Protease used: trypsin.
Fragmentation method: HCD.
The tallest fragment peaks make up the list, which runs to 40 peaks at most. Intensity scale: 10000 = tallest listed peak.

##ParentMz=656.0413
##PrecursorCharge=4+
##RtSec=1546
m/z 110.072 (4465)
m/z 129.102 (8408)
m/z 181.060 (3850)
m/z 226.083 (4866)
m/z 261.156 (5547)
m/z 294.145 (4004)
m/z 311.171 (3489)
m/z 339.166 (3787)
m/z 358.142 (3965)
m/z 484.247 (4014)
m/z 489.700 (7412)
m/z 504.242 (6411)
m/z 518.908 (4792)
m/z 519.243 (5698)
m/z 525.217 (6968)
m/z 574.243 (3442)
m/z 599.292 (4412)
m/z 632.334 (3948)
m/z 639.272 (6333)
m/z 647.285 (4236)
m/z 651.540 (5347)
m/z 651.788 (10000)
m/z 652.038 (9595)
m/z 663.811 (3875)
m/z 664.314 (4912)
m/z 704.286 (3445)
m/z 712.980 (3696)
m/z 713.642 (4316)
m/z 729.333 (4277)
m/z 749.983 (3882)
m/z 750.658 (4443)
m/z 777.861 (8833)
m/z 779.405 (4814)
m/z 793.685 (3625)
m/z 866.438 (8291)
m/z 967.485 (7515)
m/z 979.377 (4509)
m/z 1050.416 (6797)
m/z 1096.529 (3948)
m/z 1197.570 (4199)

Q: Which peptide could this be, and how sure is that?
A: QNLEGDHSDAPMETETSFKNENK - very strong, 99%

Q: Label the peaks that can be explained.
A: 110.072: immonium H; 129.102: y(1)-H2O+; 226.083: b(2)-NH3+; 261.156: y(2)+; 339.166: b(3)-NH3+; 358.142: internal PME; 484.247: y(8)++; 489.700: b(9)-H2O++; 504.242: y(4)+; 518.908: y(13)+++; 519.243: y(13)+++ isotope; 525.217: b(10)-H2O++; 599.292: y(10)++; 632.334: y(5)+; 639.272: b(6)-H2O+; 651.540: parent-H2O++++; 651.788: parent-NH3++++; 652.038: parent-NH3++++ isotope; 663.811: y(11)++; 664.314: y(11)++ isotope; 712.980: y(19)+++; 729.333: y(12)++; 777.861: y(13)++; 779.405: y(6)+; 793.685: y(21)+++; 866.438: y(7)+; 967.485: y(8)+; 979.377: b(9)-NH3+; 1050.416: b(10)-NH3+; 1096.529: y(9)+; 1197.570: y(10)+

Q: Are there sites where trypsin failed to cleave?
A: Cleavage did not occur after K19; the total is 1.